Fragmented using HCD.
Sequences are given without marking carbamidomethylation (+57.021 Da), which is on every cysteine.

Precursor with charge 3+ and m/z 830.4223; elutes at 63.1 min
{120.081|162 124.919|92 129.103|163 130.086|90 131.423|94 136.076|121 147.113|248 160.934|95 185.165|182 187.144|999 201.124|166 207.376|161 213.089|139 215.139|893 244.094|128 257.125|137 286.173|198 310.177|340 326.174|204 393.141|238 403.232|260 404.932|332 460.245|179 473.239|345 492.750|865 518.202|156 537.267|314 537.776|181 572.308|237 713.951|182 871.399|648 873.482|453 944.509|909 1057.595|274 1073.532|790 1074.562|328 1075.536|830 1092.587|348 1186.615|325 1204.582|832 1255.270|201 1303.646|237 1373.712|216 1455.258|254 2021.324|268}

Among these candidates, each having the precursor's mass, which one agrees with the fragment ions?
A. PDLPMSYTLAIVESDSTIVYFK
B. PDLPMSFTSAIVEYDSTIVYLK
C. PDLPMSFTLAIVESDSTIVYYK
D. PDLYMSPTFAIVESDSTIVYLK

C (PDLPMSFTLAIVESDSTIVYYK).

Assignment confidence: 99%
Fragment matches: 147.113 -> y1, 310.177 -> y2, 473.239 -> y3, 572.308 -> y4, 873.482 -> y7, 1075.536 -> y9, 1204.582 -> y10, 1303.646 -> y11, 213.089 -> b2, 326.174 -> b3, 1073.532 -> b10, 1186.615 -> b11, 129.103 -> y1-H2O, 130.086 -> y1-NH3, 871.399 -> b8-H2O, 187.144 -> internal TL-CO, 215.139 -> internal TL, 120.081 -> Imm-F, 136.076 -> Imm-Y